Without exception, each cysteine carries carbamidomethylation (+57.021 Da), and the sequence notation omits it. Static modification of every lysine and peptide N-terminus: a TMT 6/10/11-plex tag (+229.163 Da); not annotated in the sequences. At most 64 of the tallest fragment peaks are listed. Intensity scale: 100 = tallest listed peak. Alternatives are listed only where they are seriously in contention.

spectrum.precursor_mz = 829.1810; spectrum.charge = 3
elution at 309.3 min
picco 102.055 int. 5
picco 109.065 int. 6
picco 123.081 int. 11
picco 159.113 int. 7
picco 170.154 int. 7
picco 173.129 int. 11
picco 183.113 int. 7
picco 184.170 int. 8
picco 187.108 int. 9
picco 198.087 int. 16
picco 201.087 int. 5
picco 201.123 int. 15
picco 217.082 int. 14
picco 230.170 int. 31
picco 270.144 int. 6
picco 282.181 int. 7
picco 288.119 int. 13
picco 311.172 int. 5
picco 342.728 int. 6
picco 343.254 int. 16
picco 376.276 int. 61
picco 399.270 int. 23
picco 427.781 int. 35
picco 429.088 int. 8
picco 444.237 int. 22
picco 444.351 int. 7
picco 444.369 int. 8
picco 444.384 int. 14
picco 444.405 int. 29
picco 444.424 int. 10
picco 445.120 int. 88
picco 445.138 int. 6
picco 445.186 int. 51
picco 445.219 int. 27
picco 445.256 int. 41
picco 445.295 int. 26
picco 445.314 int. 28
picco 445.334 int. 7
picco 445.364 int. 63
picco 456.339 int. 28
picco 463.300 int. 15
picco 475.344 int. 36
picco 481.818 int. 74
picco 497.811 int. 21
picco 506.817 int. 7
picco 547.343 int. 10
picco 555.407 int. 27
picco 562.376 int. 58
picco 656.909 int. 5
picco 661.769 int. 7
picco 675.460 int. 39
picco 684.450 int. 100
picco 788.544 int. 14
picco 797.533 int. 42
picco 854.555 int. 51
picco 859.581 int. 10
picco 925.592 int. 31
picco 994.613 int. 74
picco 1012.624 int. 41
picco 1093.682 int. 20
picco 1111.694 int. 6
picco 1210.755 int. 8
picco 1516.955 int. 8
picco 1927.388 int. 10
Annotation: b4 at 684.450 | b8-H2O at 994.613 | y1 at 376.276 | y3 at 562.376 | b6 at 854.555 | b5 at 797.533 | b8 at 1012.624 | y4 at 675.460 | y2 at 475.344 | b7 at 925.592 | whole tag at 230.170 | b2 at 456.339 | b3 at 555.407 | b9-H2O at 1093.682 | b1 at 343.254 | internal VT at 201.123 | internal SE at 217.082 | y5 at 788.544 | internal SEA at 288.119 | internal VT-CO at 173.129 | y6 at 859.581 | internal SV at 187.108 | b10 at 1210.755 | internal VT-H2O at 183.113 | internal SV-CO at 159.113 | b9 at 1111.694 | Imm-E at 102.055 | internal EA at 201.087
Top candidate: IIVELGASVVTVSEAIISVK
Reliability: firm
PTMs: only the fixed ones
Calculated mass: 2484.5184 Da
Error: +1.1 ppm
Cleavages seen: 16 of 19
Taxon: Homo sapiens
Residues whose order the peaks leave open: T11-E14

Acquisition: The material is from Homo sapiens. The sample: material: seminal plasma. Enzyme: trypsin. Instrument used: LTQ Orbitrap Velos. Fragmentation used: HCD.